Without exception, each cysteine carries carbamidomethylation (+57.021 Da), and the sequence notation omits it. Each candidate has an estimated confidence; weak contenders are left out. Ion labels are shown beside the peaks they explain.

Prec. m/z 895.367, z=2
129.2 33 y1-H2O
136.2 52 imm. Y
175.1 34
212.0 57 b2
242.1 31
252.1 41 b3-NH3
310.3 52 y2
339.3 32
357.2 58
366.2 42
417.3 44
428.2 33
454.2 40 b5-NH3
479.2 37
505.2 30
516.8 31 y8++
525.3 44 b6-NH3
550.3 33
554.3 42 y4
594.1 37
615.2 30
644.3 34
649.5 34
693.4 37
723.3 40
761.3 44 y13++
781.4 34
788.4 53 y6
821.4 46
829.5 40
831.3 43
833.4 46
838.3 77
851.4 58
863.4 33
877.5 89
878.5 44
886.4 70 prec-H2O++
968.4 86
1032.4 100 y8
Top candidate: NPGSDASEPM(ox)SFDEYK
Reliability: probable
Mods: oxidation on M10
Elemental formula: C75H108N18O31S
Intensity explained: 36%
Neutral mass: 1788.719 Da

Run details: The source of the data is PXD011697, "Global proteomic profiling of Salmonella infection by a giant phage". Organism of origin: Salmonella phage SPN3US. Sample details: material: cells; medium: M9CA medium with glucose. The digestion used trypsin. Run on Orbitrap Fusion Lumos. The fragment scans are low resolution (about ±0.5 m/z).